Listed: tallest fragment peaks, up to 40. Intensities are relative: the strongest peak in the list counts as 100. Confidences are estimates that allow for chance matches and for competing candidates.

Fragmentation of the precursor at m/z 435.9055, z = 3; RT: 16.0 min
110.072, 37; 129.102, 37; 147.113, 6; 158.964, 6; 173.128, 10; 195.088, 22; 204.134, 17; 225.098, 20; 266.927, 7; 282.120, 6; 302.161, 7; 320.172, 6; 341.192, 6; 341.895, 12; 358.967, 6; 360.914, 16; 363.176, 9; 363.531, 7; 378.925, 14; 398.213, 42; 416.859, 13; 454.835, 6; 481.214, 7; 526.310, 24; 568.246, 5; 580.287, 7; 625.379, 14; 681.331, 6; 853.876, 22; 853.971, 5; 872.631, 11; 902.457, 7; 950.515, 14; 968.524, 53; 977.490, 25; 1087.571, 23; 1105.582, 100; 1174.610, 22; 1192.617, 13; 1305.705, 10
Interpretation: LSHGSAQVKGHGK (99%)
Modifications: none | Chemical formula: C55H92N20O17 | Calculated monoisotopic mass: 1304.6949 Da | Mass error: -0.2 ppm | Explained intensity: 72% | Backbone bonds with an ion: 9 of 12 | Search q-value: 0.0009 | Protein match: Hemoglobin subunit alpha (HBA1, P69905) | Organism: Homo sapiens | Residues the ladder does not order: G4-Q7
Fragment matches:
147.113: y1+ +K
204.134: y2+ +G
341.192: y3+ +H
398.213: y4+ +G
526.310: y5+ +K
625.379: y6+ +V
968.524: y10+
1105.582: y11+ +H
1192.617: y12+ +S
681.331: b7+
129.102: y1-H2O+
950.515: y10-H2O+
1087.571: y11-H2O+
1174.610: y12-H2O+
320.172: b3-H2O+
173.128: a2+
1305.705: precursor+
195.088: internal-HG
225.098: internal-SH
282.120: internal-SHG
110.072: H immonium

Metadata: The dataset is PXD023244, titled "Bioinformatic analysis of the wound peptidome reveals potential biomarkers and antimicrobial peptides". Derived from Homo sapiens. The peptides were analyzed without enzymatic digestion.